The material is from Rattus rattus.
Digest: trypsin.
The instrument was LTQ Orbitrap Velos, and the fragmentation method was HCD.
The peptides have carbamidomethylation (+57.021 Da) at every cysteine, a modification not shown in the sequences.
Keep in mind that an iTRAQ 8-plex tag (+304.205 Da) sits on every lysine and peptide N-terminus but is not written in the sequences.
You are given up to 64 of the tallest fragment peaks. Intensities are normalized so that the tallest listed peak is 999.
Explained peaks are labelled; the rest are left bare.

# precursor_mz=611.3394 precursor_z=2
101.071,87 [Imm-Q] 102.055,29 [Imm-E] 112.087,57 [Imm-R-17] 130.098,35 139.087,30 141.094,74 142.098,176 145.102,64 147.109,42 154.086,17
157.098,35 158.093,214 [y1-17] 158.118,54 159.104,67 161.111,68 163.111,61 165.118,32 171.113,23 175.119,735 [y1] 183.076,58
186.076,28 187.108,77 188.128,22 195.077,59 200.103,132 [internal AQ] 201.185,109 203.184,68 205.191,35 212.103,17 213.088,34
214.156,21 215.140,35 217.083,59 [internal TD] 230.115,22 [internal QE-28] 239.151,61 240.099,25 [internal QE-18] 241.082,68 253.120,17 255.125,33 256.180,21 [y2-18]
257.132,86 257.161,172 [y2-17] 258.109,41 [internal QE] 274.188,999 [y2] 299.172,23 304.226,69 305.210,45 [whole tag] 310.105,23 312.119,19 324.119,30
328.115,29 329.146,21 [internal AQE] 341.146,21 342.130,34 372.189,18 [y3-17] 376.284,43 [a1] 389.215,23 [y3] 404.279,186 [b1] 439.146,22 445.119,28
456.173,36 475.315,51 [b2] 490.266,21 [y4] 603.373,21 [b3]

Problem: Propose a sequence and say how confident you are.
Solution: VAQETDVR
How sure: very high, 99%
Close rivals: none

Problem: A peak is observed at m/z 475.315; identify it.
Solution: m/z 475.315: b2, the first 2 residues (VA), charge 1+.

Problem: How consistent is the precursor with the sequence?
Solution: The theoretical m/z is 611.3407, which gives an error of -2.1 ppm.

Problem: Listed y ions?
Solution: y1, y2, y3 and y4.

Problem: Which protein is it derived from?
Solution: DNA repair protein RAD50 (Rad50, Q9JIL8, Rattus norvegicus), residues 72 to 79.